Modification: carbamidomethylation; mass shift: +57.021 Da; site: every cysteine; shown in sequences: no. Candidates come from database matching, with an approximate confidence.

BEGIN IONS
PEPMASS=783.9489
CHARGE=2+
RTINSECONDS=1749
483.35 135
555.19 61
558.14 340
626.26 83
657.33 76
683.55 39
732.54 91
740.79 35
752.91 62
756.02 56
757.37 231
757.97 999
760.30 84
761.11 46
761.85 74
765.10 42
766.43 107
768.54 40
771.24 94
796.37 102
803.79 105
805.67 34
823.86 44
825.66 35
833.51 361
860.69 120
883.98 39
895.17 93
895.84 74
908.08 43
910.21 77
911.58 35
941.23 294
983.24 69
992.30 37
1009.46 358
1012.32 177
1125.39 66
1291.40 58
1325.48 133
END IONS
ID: KIAELAGLNVPANT[+27.9949]K, probability 85%
Mass error: +3.5 ppm
Cleavages seen: 8 of 14
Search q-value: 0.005
Source protein: Aldehyde-alcohol dehydrogenase (C8U37_1337, A0A2T5I843)
Position in protein: 317-331
Species: Trichococcus patagoniensis
Neutral mass: 1565.883 Da
Residues the ladder does not order: K1-I2, A3-E4, G7-L8, P11-N13, T14-K15
Assignments: b5 at 555.19, y5 at 558.14, b6 at 626.26, y6 at 657.33, y7 at 771.24, b8 at 796.37, b9 at 910.21, y9 at 941.23, b10-NH3 at 992.30, b10 at 1009.46, y10 at 1012.32, y11 at 1125.39, b13 at 1291.40, y13 at 1325.48

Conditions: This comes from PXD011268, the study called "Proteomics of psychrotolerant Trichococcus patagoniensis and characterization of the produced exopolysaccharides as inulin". Sample organism: Trichococcus patagoniensis. Experimental condition: strain: DSM 18806T; material: cells; treatment: growth at 30 °C; extract: French press lysate, in-gel tryptic digest; fraction: gel slice a. Cleavage enzyme: trypsin. How were the spectra acquired? On LTQ Orbitrap, using CID. The fragment scans are low resolution (about ±0.5 m/z).